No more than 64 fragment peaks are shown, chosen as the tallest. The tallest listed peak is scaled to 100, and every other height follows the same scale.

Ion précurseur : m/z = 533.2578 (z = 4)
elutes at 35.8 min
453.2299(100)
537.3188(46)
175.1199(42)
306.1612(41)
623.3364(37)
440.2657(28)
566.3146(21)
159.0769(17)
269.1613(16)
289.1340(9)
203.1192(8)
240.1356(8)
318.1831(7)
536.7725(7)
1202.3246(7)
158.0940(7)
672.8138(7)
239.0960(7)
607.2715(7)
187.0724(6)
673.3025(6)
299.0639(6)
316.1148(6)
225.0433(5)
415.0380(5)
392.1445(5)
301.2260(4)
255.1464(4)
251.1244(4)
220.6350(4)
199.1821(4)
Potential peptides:
1. DAEKYAKFFEDYGLFMR: 0.99
Modifications: none; Formula: C100H140N22O28S; Monoisotopic mass: 2128.9928 Da; Organism: Homo sapiens
Assigned peaks: [(158.0940, "y1-NH3"), (159.0769, "a2"), (175.1199, "y1"), (187.0724, "b2"), (289.1340, "y2-NH3"), (306.1612, "y2"), (316.1148, "b3"), (318.1831, "internal-GLF"), (392.1445, "internal-FED"), (453.2299, "y3"), (566.3146, "y4"), (607.2715, "b5"), (623.3364, "y5"), (672.8138, "b11++")]

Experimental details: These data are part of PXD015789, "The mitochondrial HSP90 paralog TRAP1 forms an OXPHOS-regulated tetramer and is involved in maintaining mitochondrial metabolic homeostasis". The origin of the sample is Homo sapiens. Sample conditions: strain: HEK293T; material: mitochondrial lysate pull-down; treatment: bait: TRAP1 wild type. Proteins were digested with trypsin. How were the spectra acquired? On Q Exactive, using HCD.